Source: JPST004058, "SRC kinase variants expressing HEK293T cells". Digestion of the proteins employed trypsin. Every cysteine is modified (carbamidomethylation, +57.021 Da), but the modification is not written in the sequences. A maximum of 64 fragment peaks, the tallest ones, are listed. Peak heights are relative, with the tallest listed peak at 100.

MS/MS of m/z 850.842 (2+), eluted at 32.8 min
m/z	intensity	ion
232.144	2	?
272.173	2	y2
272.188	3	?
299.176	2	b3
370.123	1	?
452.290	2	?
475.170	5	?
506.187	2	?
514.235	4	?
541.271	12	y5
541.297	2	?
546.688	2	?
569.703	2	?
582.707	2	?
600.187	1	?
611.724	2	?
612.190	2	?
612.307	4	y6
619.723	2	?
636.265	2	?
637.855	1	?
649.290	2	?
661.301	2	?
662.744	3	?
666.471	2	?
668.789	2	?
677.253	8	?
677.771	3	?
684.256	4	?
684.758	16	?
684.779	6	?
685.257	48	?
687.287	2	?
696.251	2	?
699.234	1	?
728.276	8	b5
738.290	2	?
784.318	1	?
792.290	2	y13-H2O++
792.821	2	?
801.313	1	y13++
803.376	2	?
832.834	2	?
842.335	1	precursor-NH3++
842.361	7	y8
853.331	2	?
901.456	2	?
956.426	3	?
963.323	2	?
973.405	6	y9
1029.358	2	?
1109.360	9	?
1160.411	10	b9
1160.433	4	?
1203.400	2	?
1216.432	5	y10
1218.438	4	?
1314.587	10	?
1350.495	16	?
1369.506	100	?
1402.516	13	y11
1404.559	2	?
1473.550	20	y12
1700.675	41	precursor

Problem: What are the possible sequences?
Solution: VQAWY(ph)MDDAPGDPR
Reliability: 99%

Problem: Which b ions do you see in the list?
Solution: b3, b5 and b9.

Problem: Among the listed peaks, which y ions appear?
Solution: y2, y5, y6, y8, y9, y10, y11, y12 and y13.

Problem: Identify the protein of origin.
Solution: Acireductone dioxygenase (ADI1, Q9BV57), residues 2 to 15.